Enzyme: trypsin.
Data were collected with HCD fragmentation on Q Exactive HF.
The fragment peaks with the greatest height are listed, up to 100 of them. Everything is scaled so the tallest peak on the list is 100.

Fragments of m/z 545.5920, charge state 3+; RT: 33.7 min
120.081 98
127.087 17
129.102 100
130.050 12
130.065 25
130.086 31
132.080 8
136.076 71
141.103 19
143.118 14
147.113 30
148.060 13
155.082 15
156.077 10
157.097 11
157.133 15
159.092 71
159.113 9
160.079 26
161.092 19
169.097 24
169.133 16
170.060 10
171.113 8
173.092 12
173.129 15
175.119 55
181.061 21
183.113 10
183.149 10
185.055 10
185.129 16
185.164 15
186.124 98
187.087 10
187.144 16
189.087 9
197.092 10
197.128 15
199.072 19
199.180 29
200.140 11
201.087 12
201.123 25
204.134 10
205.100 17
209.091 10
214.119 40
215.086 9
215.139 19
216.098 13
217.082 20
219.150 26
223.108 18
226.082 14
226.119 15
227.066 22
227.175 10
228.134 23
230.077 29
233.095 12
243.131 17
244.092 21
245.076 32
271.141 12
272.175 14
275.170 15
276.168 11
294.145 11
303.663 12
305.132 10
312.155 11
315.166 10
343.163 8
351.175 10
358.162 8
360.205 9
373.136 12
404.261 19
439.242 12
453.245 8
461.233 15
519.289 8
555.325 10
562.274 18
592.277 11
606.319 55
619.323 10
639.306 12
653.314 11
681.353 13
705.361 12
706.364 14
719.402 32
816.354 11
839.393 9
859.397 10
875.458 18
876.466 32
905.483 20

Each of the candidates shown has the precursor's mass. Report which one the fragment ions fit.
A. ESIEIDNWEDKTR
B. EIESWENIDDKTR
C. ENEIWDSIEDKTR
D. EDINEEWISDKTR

Option D: EDINEEWISDKTR. Counting the matched b and y ions gives 6 for A, 5 for B, 6 for C and 13 for D.

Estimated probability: 99%
Peak annotations: {"175.119": "y1", "276.168": "y2", "404.261": "y3", "519.289": "y4", "606.319": "y5", "303.663": "y5²⁺", "719.402": "y6", "360.205": "y6²⁺", "905.483": "y7", "453.245": "y7²⁺", "639.306": "y10²⁺", "245.076": "b2", "358.162": "b3", "227.066": "b2-H2O", "217.082": "a2", "159.092": "imm. W"}